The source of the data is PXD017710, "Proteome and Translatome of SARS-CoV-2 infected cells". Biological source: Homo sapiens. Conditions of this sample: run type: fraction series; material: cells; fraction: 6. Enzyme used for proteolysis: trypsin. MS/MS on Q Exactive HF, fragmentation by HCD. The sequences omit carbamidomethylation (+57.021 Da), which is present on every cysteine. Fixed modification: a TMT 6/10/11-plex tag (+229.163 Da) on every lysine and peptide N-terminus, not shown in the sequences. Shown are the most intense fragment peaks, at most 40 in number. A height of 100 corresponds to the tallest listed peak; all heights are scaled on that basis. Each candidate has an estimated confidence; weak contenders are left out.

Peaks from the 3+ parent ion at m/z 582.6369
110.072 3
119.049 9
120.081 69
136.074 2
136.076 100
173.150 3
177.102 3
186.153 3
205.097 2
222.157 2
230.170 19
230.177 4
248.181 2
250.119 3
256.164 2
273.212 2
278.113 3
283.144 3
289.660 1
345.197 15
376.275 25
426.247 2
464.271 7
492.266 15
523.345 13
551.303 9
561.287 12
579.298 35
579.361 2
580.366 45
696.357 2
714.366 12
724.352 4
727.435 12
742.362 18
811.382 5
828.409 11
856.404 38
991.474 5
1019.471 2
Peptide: DFSYNYFGFK (high)
Mods: only the fixed ones
Molecular formula: C80[13C]8H118N14[15N]2O21
Mass error: +1.3 ppm
Matched intensity: 91%
Bond coverage: 9 of 9
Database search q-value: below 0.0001
Protein match: Ribonucleoside-diphosphate reductase large subunit (RRM1, P23921)
Taxon: Homo sapiens
Order taken from the database: none
Explained peaks: 136.08: imm. Y, 120.08: imm. F, 580.37: y(3)+, 856.40: b(5)+, 579.30: b(3)+, 376.28: y(1)+, 230.17: tag ion, 742.36: b(4)+, 492.27: b(2)+, 345.20: b(1)+, 523.35: y(2)+, 561.29: b(3)-H2O+, 727.44: y(4)+, 714.37: a(4)+, 828.41: a(5)+, 551.30: a(3)+, 464.27: a(2)+, 991.47: a(6)+, 724.35: b(4)-H2O+, 177.10: int(FG-CO), 250.12: int(YN-CO), 278.11: int(YN), 205.10: int(FG), 1019.47: b(6)+